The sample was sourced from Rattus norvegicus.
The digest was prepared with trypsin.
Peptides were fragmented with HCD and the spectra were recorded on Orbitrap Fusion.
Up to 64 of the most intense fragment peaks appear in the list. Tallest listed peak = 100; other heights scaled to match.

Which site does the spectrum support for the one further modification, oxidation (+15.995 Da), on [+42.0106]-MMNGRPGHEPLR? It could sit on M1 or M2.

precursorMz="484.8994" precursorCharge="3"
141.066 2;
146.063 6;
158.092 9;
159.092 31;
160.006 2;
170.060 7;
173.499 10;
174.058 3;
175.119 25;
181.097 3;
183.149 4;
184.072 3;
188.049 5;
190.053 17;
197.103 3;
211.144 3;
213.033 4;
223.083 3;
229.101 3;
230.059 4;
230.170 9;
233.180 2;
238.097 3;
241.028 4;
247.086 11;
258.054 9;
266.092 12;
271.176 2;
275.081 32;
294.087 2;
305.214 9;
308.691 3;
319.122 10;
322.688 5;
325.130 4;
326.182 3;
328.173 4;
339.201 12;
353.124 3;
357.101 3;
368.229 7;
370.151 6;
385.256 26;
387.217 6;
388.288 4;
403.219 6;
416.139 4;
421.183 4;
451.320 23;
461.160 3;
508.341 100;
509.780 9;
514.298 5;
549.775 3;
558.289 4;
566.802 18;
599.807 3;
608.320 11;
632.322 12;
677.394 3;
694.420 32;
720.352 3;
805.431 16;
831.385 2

The modification sits at M1, so the peptide is [+42.0106]-M[+15.9949]MNGRPGHEPLR. It is M1, and not M2, that fits b1 at 190.053 and y11++ at 632.322.

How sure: high, 95%
Peak annotations:
y1-NH3 158.092
y1 175.119
b1 190.053
y2-NH3 271.176
y5++ 326.182
NGR internal 328.173
y3-NH3 368.229
y3 385.256
y7++ 403.219
PGHE internal 421.183
y9++ 509.780
y4 514.298
y10-NH3++ 558.289
y10++ 566.802
y11++ 632.322
y7 805.431